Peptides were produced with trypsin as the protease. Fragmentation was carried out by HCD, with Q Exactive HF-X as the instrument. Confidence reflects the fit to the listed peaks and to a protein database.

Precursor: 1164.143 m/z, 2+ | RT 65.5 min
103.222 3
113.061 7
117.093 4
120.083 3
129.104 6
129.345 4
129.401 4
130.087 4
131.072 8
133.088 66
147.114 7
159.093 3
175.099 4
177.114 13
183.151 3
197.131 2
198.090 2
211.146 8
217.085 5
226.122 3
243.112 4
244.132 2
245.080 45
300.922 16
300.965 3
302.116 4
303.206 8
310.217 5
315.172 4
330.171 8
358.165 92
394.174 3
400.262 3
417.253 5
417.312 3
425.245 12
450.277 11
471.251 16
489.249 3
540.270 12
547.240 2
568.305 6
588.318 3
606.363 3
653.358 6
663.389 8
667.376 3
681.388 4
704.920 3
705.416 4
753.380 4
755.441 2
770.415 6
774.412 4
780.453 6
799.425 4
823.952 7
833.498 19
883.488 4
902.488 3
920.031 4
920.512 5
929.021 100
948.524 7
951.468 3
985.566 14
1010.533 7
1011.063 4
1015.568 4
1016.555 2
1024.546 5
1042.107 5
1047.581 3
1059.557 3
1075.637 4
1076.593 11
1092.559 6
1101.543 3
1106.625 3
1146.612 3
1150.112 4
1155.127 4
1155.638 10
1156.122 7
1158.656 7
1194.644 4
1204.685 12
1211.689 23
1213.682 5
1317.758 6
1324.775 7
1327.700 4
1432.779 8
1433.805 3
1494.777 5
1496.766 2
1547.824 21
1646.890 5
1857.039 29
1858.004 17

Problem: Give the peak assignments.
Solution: {"y1": 147.114, "y3": 303.206, "y4": 450.277, "y6": 606.363, "y7": 663.389, "y9": 833.498, "y10": 948.524, "y11": 1076.593, "y12": 1204.685, "y13": 1317.758, "y14": 1432.779, "y15": 1547.824, "y15^2": 774.412, "y16": 1646.890, "y16^2": 823.952, "y18": 1857.039, "y18^2": 929.021, "y19^2": 985.566, "y20^2": 1042.107, "y21^2": 1106.625, "b2": 245.080, "b3": 358.165, "b4": 471.251, "b5": 568.305, "b6": 681.388, "b7": 780.453, "b13": 1494.777, "y1-H2O": 129.104, "y1-NH3": 130.087, "y11-NH3": 1059.557, "y18-NH3^2": 920.512, "a2": 217.085, "a3": 330.171, "parent-H2O^2": 1155.127, "parent-NH3^2": 1155.638, "internal-LP-CO": 183.151, "internal-LP": 211.146, "internal-PLV": 310.217, "internal-PLVD": 425.245, "internal-PLVDD": 540.270, "internal-PLVDDI": 653.358, "imm. F": 120.083}

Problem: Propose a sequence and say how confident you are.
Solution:
* DELLPLVDDIKQDGLGGVFGVK - 99%

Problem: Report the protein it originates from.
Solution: Glutamyl aminopeptidase (pepA, A0A9Q3SUW3, Leuconostoc gasicomitatum), residues 31 to 52.